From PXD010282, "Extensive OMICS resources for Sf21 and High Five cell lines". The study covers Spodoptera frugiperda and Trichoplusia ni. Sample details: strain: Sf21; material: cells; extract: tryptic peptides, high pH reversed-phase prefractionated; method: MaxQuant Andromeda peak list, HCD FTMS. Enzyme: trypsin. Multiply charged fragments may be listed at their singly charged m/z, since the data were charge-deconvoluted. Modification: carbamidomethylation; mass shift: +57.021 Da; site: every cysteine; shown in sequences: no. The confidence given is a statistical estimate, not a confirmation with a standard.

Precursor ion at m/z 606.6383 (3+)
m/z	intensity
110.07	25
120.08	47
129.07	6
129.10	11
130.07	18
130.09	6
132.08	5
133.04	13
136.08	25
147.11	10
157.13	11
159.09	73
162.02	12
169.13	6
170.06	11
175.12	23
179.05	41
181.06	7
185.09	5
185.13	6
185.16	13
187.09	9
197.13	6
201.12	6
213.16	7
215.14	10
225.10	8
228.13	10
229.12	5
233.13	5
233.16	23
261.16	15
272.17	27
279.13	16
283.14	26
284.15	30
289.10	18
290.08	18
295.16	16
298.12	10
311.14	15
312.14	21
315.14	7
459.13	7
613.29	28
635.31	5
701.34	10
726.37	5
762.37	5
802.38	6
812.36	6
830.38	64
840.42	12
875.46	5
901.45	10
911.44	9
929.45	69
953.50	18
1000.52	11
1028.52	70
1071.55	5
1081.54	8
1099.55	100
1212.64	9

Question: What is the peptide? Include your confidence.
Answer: HSIPEHEVVAIIWQC 99%

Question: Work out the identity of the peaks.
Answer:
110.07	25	imm(H)
120.08	47	?
129.07	6	?
129.10	11	?
130.07	18	?
130.09	6	?
132.08	5	?
133.04	13	imm(C(cam))
136.08	25	?
147.11	10	?
157.13	11	internal AI-CO
159.09	73	imm(W)
162.02	12	?
169.13	6	?
170.06	11	?
175.12	23	?
179.05	41	y1
181.06	7	?
185.09	5	?
185.13	6	internal AI
185.16	13	?
187.09	9	?
197.13	6	?
201.12	6	internal SI
213.16	7	?
215.14	10	?
225.10	8	b2
228.13	10	?
229.12	5	internal EV
233.13	5	?
233.16	23	?
261.16	15	?
272.17	27	?
279.13	16	?
283.14	26	?
284.15	30	?
289.10	18	y2-H2O
290.08	18	y2-NH3
295.16	16	?
298.12	10	?
311.14	15	?
312.14	21	?
315.14	7	internal WQ
459.13	7	?
613.29	28	?
635.31	5	?
701.34	10	b6
726.37	5	?
762.37	5	?
802.38	6	a7
812.36	6	b7-H2O
830.38	64	b7
840.42	12	?
875.46	5	?
901.45	10	a8
911.44	9	b8-H2O
929.45	69	b8
953.50	18	?
1000.52	11	a9
1028.52	70	b9
1071.55	5	a10
1081.54	8	b10-H2O
1099.55	100	b10
1212.64	9	b11

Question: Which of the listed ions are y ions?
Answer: y1.

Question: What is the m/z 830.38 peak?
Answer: The ion b7 gives the peak at m/z 830.38; it corresponds to the first 7 residues (HSIPEHE), charge 1+.